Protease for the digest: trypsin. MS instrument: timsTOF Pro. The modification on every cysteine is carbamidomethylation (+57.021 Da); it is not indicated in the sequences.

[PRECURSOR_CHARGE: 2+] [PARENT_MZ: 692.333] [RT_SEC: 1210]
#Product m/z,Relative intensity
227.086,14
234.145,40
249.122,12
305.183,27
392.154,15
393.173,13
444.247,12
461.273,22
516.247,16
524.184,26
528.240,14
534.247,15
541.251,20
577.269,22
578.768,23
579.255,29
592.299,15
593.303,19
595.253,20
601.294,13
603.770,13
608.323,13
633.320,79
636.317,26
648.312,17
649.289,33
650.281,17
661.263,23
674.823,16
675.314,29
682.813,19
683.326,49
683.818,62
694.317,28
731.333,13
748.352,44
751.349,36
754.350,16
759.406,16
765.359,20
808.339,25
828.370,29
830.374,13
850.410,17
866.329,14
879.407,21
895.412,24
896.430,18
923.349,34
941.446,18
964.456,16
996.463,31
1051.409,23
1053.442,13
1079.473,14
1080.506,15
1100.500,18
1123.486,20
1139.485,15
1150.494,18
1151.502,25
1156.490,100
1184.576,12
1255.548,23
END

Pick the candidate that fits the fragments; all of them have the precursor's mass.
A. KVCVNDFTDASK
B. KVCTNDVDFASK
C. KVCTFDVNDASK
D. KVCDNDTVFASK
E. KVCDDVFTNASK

Chosen: C (KVCTFDVNDASK). Matched ions (b and y): 7 for A, 7 for B, 14 for C, 6 for D and 6 for E.

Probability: 99%
What each peak is:
m/z 234.145: y2
m/z 249.122: int. TF
m/z 305.183: y3
m/z 516.247: y5-H2O
m/z 524.184: int. CTFD
m/z 534.247: y5
m/z 608.323: a5
m/z 633.320: y6
m/z 636.317: b5
m/z 683.326: precursor-H2O++
m/z 683.818: precursor-NH3++
m/z 731.333: y7-NH3
m/z 748.352: y7
m/z 751.349: b6
m/z 850.410: b7
m/z 895.412: y8
m/z 964.456: b8
m/z 996.463: y9
m/z 1079.473: b9
m/z 1139.485: y10-NH3
m/z 1156.490: y10
m/z 1255.548: y11